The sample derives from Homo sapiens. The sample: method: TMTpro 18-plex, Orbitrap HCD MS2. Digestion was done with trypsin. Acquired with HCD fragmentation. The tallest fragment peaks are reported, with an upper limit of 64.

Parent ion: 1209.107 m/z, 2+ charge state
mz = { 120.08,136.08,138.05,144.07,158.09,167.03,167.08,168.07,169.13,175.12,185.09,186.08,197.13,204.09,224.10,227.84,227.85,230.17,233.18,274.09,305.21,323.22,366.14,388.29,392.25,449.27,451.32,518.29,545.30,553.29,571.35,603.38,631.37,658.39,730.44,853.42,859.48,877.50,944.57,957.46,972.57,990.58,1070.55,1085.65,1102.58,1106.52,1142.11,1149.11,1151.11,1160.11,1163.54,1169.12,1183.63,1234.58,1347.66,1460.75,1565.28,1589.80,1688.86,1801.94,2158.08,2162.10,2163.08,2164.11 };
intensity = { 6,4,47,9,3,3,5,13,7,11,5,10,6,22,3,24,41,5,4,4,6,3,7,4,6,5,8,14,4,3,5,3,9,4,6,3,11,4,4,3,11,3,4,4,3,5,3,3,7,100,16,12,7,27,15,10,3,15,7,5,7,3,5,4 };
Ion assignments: y1-NH3+ (158.09); internal SP-H2O (167.08); internal PV-CO (169.13); y1+ (175.12); internal SP (185.09); internal PV (197.13); intact tag (305.21); b1+ (392.25); b2+ (449.27); b3-H3PO4+ (518.29); y5+ (571.35); b4-H3PO4+ (631.37); y6+ (658.39); b5-H3PO4+ (730.44); b6-H3PO4+ (859.48); b6+ (957.46); b7-H3PO4+ (972.57); b7+ (1070.55); b8-H3PO4+ (1085.65); y11+ (1106.52); p-H3PO4++ (1160.11); y12+ (1163.54); b8+ (1183.63); y13+ (1234.58); y14+ (1347.66); y15+ (1460.75); y16+ (1589.80); y17+ (1688.86); y18+ (1801.94)
ID: (tmtpro)-SGS(ph)IVELIAGGGSSC(cam)SPVLSR
Certainty: very strong
Formula: C92[13C]7H171N26[15N]2O37PS
Bonds covered: 13 of 20
Protein's organism: Homo sapiens
Observed mass: 2416.199 Da
Residues the ladder does not order: G11-C15, P17-S20